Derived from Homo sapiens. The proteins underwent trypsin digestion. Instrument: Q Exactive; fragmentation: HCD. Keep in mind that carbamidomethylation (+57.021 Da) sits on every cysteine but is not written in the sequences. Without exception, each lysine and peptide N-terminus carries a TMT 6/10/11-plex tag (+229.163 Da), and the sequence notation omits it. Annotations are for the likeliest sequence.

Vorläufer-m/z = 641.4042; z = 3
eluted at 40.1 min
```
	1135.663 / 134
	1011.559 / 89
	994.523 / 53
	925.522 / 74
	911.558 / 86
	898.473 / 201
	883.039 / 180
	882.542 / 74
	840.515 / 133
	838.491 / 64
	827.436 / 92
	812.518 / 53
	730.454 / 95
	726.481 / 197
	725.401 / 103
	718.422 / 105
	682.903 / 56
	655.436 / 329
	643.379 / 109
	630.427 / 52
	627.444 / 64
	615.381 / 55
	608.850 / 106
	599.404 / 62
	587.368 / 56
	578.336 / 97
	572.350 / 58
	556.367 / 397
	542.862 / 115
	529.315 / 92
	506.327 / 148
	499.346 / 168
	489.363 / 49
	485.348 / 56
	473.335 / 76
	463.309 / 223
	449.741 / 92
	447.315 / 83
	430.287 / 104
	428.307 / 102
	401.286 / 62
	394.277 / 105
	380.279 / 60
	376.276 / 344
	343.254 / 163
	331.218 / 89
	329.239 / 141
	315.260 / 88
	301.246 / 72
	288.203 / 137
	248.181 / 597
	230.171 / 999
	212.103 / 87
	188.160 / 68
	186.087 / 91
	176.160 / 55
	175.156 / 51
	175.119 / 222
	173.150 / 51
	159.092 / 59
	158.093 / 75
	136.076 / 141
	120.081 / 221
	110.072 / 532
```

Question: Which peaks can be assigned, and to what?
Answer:
- y(1) +K, 376.276
- y(2) +S, 463.309
- y(3) +D, 578.336
- y(4) +F, 725.401
- y(5) +L, 838.491
- y(6) +S, 925.522
- y(8) +PL, 1135.663
- b(1) +T, 331.218
- b(2) +V, 430.287
- b(3)(2+) +K, 394.277
- b(5)(2+) +PL, 499.346
- b(6)(2+) +S, 542.862
- b(7)(2+) +L, 599.404
- b(9)(2+) +FD, 730.454
- internal KPLS, 655.436
- imm. F, 120.081
- intact tag, 230.171

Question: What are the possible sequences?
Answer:
* TVKPLSLFDSK - confident, 99%

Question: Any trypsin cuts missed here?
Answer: There are none.

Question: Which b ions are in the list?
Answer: b1, b2, b3, b5, b6, b7 and b9.